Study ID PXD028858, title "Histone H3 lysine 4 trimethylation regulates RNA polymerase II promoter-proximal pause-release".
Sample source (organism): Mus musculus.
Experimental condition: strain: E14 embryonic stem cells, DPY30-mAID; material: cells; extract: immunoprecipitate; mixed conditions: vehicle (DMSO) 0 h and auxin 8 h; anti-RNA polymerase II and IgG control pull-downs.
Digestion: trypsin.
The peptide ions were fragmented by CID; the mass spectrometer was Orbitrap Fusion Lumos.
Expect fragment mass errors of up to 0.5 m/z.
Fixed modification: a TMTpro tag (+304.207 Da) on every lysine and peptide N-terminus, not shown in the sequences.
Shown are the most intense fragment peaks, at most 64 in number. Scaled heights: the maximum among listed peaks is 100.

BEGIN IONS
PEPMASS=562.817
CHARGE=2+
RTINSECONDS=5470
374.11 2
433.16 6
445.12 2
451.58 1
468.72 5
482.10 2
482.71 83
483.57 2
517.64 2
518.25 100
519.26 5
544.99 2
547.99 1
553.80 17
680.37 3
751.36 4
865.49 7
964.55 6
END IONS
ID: DFLAGGVAA (confidence 0.90)
Modifications: only the fixed ones | Chemical formula: C45[13C]7H82N10[15N]2O15 | Calculated monoisotopic mass: 1123.6198 Da | Explained intensity: 15% | Bond coverage: 4 of 8 | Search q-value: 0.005 | Protein: ADP/ATP translocase 2 (Slc25a5, P51881) | Location: 11-19 | Neutral mass: 1123.619 Da | Stretches of unproven order: D1-L3
Matched peaks: 553.80 = precursor-H2O^2; 680.37 = b3; 751.36 = b4; 865.49 = b6; 964.55 = b7